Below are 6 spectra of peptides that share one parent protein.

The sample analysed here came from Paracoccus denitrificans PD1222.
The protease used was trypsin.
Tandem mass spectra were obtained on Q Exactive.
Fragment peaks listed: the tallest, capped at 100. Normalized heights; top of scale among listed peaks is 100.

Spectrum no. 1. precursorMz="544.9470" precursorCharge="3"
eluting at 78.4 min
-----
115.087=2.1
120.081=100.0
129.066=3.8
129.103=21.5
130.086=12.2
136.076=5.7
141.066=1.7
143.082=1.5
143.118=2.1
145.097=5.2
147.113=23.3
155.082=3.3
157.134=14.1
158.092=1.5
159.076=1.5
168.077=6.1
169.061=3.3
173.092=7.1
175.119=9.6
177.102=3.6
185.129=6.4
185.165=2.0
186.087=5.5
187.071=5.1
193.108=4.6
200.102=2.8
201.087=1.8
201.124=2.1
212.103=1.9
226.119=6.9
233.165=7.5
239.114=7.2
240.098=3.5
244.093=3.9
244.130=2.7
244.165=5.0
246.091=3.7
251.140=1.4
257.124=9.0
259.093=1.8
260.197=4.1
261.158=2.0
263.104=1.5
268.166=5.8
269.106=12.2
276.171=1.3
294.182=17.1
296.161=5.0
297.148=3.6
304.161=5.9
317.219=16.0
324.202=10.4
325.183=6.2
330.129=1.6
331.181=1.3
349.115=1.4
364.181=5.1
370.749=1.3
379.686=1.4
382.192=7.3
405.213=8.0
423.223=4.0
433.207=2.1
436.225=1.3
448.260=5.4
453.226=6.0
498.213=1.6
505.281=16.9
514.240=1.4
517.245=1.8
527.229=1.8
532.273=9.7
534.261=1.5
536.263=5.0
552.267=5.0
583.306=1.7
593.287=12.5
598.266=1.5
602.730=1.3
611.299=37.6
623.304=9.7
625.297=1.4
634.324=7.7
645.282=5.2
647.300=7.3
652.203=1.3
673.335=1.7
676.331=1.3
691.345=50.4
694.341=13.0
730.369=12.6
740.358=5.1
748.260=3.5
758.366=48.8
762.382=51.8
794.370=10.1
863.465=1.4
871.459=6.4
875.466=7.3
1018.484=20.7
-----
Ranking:
  HMIATGFLAGEGMGLK - near certain, 99%
Explained peaks:
m/z 147.113: y1
m/z 260.197: y2
m/z 317.219: y3
m/z 448.260: y4
m/z 505.281: y5
m/z 634.324: y6
m/z 691.345: y7
m/z 762.382: y8
m/z 875.466: y9
m/z 269.106: b2
m/z 382.192: b3
m/z 453.226: b4
m/z 611.299: b6
m/z 758.366: b7
m/z 379.686: b7^2+
m/z 436.225: b8^2+
m/z 593.287: b12^2+
m/z 129.103: y1-18
m/z 130.086: y1-17
m/z 673.335: y7-18
m/z 364.181: b3-18
m/z 536.263: b5-18
m/z 297.148: b6-18^2+
m/z 740.358: b7-18
m/z 583.306: a6
m/z 730.369: a7
m/z 129.066: int(AG)
m/z 141.066: int(TG-18)
m/z 145.097: int(AT-28)
m/z 155.082: int(AT-18)
m/z 157.134: int(IA-28)
m/z 159.076: int(TG)
m/z 169.061: int(GE-18)
m/z 173.092: int(AT)
m/z 185.129: int(IA)
m/z 187.071: int(GE)
m/z 233.165: int(FL-28)
m/z 244.093: int(GEG)
m/z 246.091: int(GMG)
m/z 261.158: int(FL)
m/z 120.081: imm(F)

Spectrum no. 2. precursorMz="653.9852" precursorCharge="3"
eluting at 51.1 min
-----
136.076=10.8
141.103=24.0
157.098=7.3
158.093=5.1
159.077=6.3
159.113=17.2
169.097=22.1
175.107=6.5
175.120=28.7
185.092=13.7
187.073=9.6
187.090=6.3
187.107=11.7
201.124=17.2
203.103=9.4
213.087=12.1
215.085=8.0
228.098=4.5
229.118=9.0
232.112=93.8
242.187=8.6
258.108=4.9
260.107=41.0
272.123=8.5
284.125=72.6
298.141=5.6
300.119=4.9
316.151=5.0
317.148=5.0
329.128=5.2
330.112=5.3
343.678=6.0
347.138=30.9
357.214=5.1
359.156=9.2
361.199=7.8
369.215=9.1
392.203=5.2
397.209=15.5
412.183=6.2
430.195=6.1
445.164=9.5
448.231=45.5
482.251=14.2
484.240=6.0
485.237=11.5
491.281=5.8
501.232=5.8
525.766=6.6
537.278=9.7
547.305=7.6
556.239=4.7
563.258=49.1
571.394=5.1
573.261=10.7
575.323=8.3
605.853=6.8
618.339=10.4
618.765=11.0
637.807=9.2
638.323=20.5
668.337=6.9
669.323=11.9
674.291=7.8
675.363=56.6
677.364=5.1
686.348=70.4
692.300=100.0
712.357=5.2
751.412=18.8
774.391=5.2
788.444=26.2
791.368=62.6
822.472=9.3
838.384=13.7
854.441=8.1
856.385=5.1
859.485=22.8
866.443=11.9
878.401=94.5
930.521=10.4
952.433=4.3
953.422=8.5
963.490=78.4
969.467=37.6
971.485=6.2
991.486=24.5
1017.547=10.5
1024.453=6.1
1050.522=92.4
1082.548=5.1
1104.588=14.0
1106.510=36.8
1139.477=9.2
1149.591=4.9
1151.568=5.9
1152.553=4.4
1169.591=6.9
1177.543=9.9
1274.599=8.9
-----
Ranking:
  LKDSGGQPADLSVEDSWR - near certain, 99%
Explained peaks:
m/z 175.120: y1
m/z 361.199: y2
m/z 448.231: y3
m/z 563.258: y4
m/z 692.300: y5
m/z 791.368: y6
m/z 878.401: y7
m/z 991.486: y8
m/z 1106.510: y9
m/z 1177.543: y10
m/z 1274.599: y11
m/z 637.807: y11^2+
m/z 242.187: b2
m/z 357.214: b3
m/z 686.348: b7
m/z 343.678: b7^2+
m/z 392.203: b8^2+
m/z 854.441: b9
m/z 969.467: b10
m/z 485.237: b10^2+
m/z 1082.548: b11
m/z 1169.591: b12
m/z 158.093: y1-17
m/z 674.291: y5-18
m/z 484.240: b5-17
m/z 668.337: b7-18
m/z 669.323: b7-17
m/z 952.433: b10-17
m/z 1151.568: b12-18
m/z 1152.553: b12-17
m/z 284.125: int(PAD)
m/z 298.141: int(DLS-18)
m/z 316.151: int(DLS)
m/z 397.209: int(PADL)
m/z 412.183: int(QPAD)

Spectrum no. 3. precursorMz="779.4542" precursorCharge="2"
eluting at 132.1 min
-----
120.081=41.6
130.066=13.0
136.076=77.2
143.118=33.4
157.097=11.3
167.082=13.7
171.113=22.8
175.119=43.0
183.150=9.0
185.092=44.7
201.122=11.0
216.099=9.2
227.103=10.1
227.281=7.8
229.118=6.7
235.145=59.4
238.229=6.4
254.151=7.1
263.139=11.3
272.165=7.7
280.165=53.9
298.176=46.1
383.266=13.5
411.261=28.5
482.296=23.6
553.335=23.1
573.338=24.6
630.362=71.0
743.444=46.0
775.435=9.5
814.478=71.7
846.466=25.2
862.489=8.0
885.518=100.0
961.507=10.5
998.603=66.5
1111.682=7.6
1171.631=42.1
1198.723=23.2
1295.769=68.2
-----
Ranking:
  YVPSILAAIGGVIER - near certain, 99%
Explained peaks:
m/z 175.119: y1
m/z 573.338: y5
m/z 630.362: y6
m/z 743.444: y7
m/z 814.478: y8
m/z 885.518: y9
m/z 998.603: y10
m/z 1111.682: y11
m/z 1198.723: y12
m/z 1295.769: y13
m/z 263.139: b2
m/z 235.145: a2
m/z 143.118: int(IG-28)
m/z 157.097: int(GV)
m/z 167.082: int(PS-18)
m/z 171.113: int(IG)
m/z 185.092: int(PS)
m/z 201.122: int(SI)
m/z 280.165: int(PSI-18)
m/z 298.176: int(PSI)
m/z 411.261: int(PSIL)
m/z 482.296: int(PSILA)
m/z 553.335: int(PSILAA)
m/z 136.076: imm(Y)

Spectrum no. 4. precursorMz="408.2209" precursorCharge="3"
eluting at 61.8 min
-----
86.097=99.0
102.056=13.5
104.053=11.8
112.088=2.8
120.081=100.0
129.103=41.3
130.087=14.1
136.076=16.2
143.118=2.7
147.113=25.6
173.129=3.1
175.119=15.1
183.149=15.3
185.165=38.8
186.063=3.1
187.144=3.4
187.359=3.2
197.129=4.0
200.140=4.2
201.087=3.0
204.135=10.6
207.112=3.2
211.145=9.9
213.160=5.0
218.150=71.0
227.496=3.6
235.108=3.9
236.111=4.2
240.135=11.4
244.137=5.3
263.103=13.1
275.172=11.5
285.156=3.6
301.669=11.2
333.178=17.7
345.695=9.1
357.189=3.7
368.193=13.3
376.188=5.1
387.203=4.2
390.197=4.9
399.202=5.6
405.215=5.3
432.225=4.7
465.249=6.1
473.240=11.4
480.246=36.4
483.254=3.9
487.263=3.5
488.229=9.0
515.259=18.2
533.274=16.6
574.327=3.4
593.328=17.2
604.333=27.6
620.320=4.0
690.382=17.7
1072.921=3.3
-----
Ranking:
  EKGAFPLFDAK - near certain, 99%
Explained peaks:
m/z 147.113: y1
m/z 218.150: y2
m/z 333.178: y3
m/z 480.246: y4
m/z 593.328: y5
m/z 690.382: y6
m/z 345.695: y6^2+
m/z 483.254: y9^2+
m/z 533.274: b5
m/z 129.103: y1-18
m/z 130.087: y1-17
m/z 200.140: y2-18
m/z 240.135: b2-18
m/z 368.193: b4-18
m/z 515.259: b5-18
m/z 102.056: a1
m/z 183.149: int(PL-28)
m/z 211.145: int(PL)
m/z 235.108: int(FD-28)
m/z 263.103: int(FD)
m/z 376.188: int(LFD)
m/z 473.240: int(PLFD)
m/z 86.097: imm(L/I)
m/z 120.081: imm(F)

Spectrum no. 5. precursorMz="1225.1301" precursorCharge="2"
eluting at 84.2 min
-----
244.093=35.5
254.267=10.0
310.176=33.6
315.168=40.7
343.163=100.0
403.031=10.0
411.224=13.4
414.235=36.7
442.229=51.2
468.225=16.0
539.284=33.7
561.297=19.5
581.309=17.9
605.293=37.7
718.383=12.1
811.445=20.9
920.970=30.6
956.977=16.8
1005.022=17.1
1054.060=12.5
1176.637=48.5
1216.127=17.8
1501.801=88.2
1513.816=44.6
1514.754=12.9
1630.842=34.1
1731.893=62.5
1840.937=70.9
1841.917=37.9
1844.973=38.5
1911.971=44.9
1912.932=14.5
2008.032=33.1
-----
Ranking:
  GADVVYLTEPLDRPAALEGATYK - near certain, 99%
Explained peaks:
m/z 310.176: y2
m/z 411.224: y3
m/z 539.284: y5
m/z 1176.637: y11
m/z 1501.801: y14
m/z 1630.842: y15
m/z 1731.893: y16
m/z 1844.973: y17
m/z 2008.032: y18
m/z 1054.060: y19^2+
m/z 244.093: b3
m/z 343.163: b4
m/z 442.229: b5
m/z 605.293: b6
m/z 718.383: b7
m/z 315.168: a4
m/z 414.235: a5
m/z 1216.127: parent-18^2+

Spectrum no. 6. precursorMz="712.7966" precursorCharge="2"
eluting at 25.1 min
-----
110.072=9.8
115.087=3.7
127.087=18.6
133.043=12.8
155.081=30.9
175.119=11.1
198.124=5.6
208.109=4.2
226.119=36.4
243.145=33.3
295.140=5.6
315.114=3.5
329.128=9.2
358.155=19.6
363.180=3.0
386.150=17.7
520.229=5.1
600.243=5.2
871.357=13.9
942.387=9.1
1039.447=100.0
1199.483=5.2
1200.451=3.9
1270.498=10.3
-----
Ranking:
  GPAC(cam)PAC(cam)GQYGMR - near certain, 99%
Explained peaks:
m/z 175.119: y1
m/z 363.180: y3
m/z 871.357: y7
m/z 942.387: y8
m/z 1039.447: y9
m/z 520.229: y9^2+
m/z 1199.483: y10
m/z 600.243: y10^2+
m/z 1270.498: y11
m/z 155.081: b2
m/z 226.119: b3
m/z 386.150: b4
m/z 208.109: b3-18
m/z 127.087: a2
m/z 198.124: a3
m/z 358.155: a4
m/z 329.128: int(PAC(cam))
m/z 133.043: imm(C(cam))

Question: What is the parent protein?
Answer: Vitamin B12-dependent ribonucleotide reductase (Pden_0951, A1B0L8).

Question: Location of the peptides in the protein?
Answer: LKDSGGQPADLSVEDSWR (19-36), EKGAFPLFDAK (388-398), GADVVYLTEPLDRPAALEGATYK (576-598), YVPSILAAIGGVIER (679-693), HMIATGFLAGEGMGLK (694-709), GPACPACGQYGMR (725-737).

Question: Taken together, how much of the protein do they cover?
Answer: Residues covered: 96; residues in the protein: 754; coverage: 13%.